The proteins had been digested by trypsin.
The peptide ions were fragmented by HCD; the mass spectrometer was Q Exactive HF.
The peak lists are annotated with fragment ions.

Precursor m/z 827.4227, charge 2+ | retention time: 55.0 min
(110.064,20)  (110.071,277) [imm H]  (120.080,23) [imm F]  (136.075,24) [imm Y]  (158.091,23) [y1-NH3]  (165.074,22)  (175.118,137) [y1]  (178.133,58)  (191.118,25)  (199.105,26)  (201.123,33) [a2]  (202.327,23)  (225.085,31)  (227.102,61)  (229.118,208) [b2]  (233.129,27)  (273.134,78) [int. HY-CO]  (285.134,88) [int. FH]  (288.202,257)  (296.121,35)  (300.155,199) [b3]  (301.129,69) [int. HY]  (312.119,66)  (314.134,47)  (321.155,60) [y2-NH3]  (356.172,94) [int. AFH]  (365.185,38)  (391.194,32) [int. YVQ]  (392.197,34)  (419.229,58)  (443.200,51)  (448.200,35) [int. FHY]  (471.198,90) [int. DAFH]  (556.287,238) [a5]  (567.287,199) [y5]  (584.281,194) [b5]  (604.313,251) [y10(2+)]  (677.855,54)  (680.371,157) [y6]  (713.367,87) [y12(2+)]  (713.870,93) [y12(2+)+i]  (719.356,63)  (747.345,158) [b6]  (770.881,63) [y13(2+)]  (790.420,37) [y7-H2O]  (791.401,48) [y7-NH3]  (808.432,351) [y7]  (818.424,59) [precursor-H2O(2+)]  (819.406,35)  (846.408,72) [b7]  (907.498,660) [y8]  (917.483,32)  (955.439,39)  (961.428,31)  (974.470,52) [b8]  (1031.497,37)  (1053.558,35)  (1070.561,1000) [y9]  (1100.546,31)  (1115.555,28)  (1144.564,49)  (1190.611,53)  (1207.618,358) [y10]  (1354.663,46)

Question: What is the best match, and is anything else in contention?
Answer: IDAFHYVQLGTAYR, probability 99%

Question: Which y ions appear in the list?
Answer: y1, y5, y6, y7, y8, y9, y10, y12 and y13.